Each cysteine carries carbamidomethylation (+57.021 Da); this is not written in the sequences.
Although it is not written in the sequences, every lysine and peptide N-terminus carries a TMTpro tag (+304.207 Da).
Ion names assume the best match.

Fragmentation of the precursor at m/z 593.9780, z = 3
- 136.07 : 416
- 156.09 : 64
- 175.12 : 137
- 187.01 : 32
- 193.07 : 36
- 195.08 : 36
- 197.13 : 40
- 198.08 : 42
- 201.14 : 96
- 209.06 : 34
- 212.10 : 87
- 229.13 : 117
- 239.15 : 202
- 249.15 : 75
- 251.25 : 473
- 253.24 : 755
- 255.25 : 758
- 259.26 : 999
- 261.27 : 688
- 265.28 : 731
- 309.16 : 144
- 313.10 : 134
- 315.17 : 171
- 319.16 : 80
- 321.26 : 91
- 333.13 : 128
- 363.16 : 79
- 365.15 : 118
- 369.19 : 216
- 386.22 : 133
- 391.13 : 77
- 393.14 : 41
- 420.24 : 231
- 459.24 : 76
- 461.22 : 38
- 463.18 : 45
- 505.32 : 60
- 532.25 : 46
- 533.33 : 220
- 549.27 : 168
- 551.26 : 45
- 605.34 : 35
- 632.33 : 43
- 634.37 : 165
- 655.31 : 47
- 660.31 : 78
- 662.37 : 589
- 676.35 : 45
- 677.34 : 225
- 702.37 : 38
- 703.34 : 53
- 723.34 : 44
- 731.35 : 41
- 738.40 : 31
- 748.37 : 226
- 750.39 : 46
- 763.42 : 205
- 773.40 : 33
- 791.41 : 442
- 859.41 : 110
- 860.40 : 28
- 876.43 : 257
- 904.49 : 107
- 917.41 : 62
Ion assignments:
  175.12 y1
  386.22 y3
  549.27 y4
  677.34 y5
  748.37 y6
  876.43 y7
  420.24 b1
  533.33 b2
  662.37 b3
  791.41 b4
  904.49 b5
  369.19 y3-NH3
  532.25 y4-NH3
  660.31 y5-NH3
  731.35 y6-NH3
  859.41 y7-NH3
  551.26 y9-NH3++
  773.40 b4-H2O
  505.32 a2
  634.37 a3
  763.42 a4
  363.16 int AQY
  136.07 immonium Y
Peptide candidates:
1. DLEELQAQYPNR | 99%
Modifications: only the fixed ones; Elemental formula: C71[13C]7H123N19[15N]2O26; Calculated mass: 1778.9124 Da; Mass error: -0.1 ppm; Bonds covered: 10 of 11; Source protein: NADH-cytochrome b5 reductase (LOC100752211, G3H3L4); Location: 225-236; Taxon: Cricetulus griseus; Measured neutral mass: 1778.912 Da; Residues the ladder does not order: P10-N11

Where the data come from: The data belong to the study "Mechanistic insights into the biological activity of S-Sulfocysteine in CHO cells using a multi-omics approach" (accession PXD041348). Species of origin: Cricetulus griseus. The sample: run type: fraction series; strain: CHO-K1 GS; material: cells; extract: tryptic peptides, high pH reversed-phase fraction; fraction: fraction 1. Peptides were generated by digestion with trypsin. The experiment used timsTOF Pro as its mass spectrometer.